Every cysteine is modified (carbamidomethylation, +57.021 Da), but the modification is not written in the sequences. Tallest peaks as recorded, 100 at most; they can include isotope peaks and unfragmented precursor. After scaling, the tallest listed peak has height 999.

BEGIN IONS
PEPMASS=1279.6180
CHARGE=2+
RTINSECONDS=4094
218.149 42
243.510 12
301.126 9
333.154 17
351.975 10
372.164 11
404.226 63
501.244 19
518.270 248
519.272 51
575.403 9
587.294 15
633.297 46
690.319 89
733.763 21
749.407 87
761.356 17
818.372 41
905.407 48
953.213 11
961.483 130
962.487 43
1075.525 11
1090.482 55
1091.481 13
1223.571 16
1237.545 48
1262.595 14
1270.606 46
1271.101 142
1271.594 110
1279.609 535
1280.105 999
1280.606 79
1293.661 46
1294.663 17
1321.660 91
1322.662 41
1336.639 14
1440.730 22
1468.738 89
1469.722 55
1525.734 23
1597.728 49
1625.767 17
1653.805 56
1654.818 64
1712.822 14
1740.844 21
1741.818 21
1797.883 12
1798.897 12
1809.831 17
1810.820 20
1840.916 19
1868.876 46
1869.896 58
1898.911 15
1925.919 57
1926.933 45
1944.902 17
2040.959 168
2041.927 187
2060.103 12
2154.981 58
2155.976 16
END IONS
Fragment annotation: 218.15 is y2, 301.13 is NW internal, 333.15 is b3, 372.16 is NWA internal, 404.23 is y3, 501.24 is y4-NH3, 518.27 is y4, 519.27 is y4 M+1, 633.30 is y5, 690.32 is y6, 749.41 is b6, 761.36 is y7, 818.37 is y8, 905.41 is y9, 961.48 is b8, 962.49 is b8 M+1, 1075.53 is b9, 1090.48 is y11, 1091.48 is y11 M+1, 1237.55 is y12, 1270.61 is prec-H2O++, 1271.10 is prec-NH3++, 1271.59 is prec-NH3++ M+1, 1279.61 is prec++, 1280.11 is prec++ M+1, 1280.61 is prec++ M+2, 1293.66 is a11, 1294.66 is a11 M+1, 1321.66 is b11, 1322.66 is b11 M+1, 1336.64 is y13, 1440.73 is a12, 1468.74 is b12, 1525.73 is b13, 1597.73 is y15, 1653.81 is b14, 1654.82 is b14 M+1, 1740.84 is b15, 1797.88 is b16, 1798.90 is b16 M+1, 1809.83 is y17, 1810.82 is y17 M+1, 1868.88 is b17, 1925.92 is b18, 1926.93 is b18 M+1, 2040.96 is b19, 2154.98 is b20, 2155.98 is b20 M+1
Proposed sequence: FGQIFRPDNFVFGQSGAGN[Deamidated]NWAK, probability 95%
Chemical formula: C118H164N32O33; Monoisotopic mass: 2557.2139 Da; Precursor mass error: +3.0 ppm; Explained intensity: 88%; Backbone bonds with an ion: 16 of 22; Neutral mass: 2557.221 Da; Stretches of unproven order: F1-Q3, I4-R6, P7-D8, A22-K23

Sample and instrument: Species: Homo sapiens. The sample: strain: HCA2-hTert; material: primary fibroblasts; genotype: ATG7 knockout; treatment: heavy SILAC labeling (13C6 Arg, 13C6 Lys); time: 6 days of labeling; medium: SILAC MEM with 15% dialyzed FBS; setting: confluent quiescent culture. Precursors were fragmented using HCD.